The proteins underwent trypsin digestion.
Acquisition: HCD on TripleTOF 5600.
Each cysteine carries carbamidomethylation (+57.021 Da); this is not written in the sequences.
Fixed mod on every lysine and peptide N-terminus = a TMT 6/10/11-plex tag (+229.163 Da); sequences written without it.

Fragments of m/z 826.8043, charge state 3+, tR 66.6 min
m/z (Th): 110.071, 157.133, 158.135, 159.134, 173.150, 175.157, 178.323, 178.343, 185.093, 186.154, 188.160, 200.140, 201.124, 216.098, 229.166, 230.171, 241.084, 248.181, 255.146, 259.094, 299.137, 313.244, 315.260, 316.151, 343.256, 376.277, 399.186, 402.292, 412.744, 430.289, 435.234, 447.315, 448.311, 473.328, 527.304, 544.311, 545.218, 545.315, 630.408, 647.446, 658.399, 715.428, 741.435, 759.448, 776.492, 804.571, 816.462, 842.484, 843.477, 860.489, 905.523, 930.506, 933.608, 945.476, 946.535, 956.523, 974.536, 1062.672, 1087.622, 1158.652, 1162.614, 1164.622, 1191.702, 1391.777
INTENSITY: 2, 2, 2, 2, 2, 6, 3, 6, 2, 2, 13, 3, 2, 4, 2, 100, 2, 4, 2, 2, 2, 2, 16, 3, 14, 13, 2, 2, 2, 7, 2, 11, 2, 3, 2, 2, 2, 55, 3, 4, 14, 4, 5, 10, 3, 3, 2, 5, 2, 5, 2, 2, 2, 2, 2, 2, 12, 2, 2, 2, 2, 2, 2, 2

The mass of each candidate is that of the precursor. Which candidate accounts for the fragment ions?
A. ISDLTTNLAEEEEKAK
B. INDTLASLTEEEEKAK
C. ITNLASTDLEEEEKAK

Option A. Per candidate, the matched b and y ions number 16 for A, 8 for B and 8 for C.

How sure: near certain, 99%
Fragment ions: 230.171 cleaved tag, 545.315 b3+, 315.260 a1+, 343.256 b1+, 658.399 b4+, 376.277 y1+, 974.536 b7+, 447.315 y2+, 759.448 b5+, 430.289 b2+, 741.435 b5-H2O+, 842.484 b6-H2O+, 860.489 b6+, 216.098 int(TN), 804.571 y3+, 316.151 int(SDL), 630.408 a4+, 1062.672 y5+, 956.523 b7-H2O+, 527.304 b3-H2O+, 1391.777 y8+, 1158.652 b9+, 1087.622 b8+, 259.094 int(EE), 241.084 int(EE-H2O), 402.292 a2+, 933.608 y4+, 1191.702 y6+